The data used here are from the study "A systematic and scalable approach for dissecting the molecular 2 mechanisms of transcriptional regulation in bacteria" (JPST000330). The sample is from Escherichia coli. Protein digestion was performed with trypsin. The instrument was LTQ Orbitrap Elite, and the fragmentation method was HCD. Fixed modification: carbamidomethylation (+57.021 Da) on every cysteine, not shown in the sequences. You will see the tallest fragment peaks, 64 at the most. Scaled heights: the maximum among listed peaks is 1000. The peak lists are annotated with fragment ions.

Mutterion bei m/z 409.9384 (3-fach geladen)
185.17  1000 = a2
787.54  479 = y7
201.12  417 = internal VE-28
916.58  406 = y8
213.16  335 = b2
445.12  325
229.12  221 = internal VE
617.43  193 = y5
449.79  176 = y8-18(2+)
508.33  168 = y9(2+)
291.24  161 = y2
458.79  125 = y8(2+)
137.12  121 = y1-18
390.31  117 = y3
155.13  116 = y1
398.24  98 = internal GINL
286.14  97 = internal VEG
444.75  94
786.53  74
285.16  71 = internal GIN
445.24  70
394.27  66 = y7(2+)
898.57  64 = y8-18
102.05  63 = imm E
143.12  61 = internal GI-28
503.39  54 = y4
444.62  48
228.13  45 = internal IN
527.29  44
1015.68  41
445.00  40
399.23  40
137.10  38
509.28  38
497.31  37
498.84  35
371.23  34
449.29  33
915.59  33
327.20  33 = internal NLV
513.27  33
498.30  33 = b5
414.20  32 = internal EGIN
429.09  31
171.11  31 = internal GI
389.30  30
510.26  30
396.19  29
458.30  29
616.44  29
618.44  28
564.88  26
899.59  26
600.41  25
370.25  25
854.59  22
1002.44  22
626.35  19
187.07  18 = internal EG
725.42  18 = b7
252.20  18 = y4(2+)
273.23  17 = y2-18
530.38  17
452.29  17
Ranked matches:
1) VIVEGINLVK(+8.01)K(+8.01) | 99%
Modifications: a heavy SILAC label on K10 and a heavy SILAC label on K11
Molecular formula: C44[13C]12H102N10[15N]4O15
Calculated monoisotopic mass: 1226.7933 Da
Share of listed intensity explained: 77%
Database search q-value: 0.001
Organism: Escherichia coli
Order taken from the database: V1-I2